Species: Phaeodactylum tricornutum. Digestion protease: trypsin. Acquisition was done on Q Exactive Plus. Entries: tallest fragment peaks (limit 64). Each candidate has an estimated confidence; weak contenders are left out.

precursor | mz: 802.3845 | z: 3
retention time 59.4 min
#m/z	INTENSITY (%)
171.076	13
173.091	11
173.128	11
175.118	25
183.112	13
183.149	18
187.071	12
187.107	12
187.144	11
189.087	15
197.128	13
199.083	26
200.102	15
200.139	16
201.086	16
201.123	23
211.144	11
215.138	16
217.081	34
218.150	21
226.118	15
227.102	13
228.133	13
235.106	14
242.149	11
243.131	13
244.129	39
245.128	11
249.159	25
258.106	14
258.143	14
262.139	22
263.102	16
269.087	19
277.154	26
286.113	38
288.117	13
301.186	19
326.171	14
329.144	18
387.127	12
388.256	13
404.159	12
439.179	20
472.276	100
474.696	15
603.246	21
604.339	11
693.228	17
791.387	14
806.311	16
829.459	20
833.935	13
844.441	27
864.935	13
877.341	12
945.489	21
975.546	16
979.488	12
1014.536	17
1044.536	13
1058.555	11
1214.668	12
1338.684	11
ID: [Carbamidomethyl]-NNYLDFGWDTFSEDKKLQK, 0.35
Measured neutral mass: 2404.132 Da
Identified fragments: 258.143 -> y2-NH3, 269.087 -> b2-NH3, 286.113 -> b2, 388.256 -> y3, 791.387 -> y13^2, 864.935 -> y14^2, 975.546 -> y8, 1338.684 -> y11